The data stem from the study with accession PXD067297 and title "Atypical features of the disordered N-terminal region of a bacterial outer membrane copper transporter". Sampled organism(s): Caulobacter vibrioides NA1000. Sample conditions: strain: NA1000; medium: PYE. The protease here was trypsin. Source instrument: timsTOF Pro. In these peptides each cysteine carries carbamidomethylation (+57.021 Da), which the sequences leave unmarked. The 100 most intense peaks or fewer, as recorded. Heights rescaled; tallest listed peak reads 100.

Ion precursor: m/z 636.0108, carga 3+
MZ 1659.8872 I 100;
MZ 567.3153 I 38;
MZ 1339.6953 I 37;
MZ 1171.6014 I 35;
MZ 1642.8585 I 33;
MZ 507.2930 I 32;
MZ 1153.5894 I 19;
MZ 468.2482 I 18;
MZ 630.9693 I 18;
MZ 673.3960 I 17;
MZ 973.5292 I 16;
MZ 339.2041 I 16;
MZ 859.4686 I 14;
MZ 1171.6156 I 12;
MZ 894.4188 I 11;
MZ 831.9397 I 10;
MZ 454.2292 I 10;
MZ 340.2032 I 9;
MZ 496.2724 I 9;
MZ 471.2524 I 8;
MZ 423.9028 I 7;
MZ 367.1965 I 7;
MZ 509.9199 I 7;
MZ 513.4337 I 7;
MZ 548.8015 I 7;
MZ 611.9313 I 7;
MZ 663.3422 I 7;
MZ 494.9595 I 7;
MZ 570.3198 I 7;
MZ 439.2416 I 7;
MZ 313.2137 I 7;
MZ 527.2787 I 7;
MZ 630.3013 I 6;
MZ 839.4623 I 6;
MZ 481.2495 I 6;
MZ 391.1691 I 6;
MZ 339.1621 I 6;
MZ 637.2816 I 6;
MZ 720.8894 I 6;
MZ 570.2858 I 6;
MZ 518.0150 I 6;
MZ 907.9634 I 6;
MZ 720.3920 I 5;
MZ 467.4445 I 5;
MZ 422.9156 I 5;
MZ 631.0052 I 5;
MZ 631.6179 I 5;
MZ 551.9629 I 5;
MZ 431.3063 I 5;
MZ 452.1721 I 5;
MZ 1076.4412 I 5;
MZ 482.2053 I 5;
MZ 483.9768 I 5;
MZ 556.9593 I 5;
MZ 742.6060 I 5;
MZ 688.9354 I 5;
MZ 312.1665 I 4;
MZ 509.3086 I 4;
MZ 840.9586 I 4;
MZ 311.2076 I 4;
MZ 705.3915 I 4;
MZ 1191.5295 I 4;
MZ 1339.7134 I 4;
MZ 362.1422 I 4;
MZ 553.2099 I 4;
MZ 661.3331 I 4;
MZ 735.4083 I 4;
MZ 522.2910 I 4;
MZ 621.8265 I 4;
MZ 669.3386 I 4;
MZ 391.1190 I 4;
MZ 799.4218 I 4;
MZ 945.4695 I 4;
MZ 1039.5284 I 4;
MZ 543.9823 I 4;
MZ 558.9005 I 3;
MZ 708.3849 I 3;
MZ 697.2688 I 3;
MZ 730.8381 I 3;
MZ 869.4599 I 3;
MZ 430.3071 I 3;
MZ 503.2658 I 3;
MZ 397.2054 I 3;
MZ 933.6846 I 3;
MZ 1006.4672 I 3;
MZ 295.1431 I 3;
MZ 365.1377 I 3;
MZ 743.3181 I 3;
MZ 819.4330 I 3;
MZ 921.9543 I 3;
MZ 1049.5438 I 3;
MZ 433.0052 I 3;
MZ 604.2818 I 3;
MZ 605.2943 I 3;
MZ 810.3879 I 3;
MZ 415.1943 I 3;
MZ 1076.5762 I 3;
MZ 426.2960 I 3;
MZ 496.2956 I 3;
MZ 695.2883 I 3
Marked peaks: y4 (430.3071); y6 +NE (673.3960); y7 +W (859.4686); y8 +N (973.5292); y10 +PT (1171.6156); y11++ +A (621.8265); y12 +P (1339.6953); y16++ (839.4623); b4 (397.2054); b5 +A (468.2482); b6 +V (567.3153); b8 +PA (735.4083); y10-H2O (1153.5894); y16-H2O (1659.8872); internal-PAAV (339.2041); internal-PAPT (367.1965); internal-PAAVPA (507.2930)
Potential peptides:
1. LDPAAVPAPTNWNEAVLK (prob. 99%)
PTMs: none
Molecular formula: C87H136N22O26
Precursor error: +5.7 ppm
Cleavages seen: 10 of 17
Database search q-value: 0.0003
From protein: Phosphoribosylformylglycinamidine synthase subunit PurL (purL, Q9A5F0)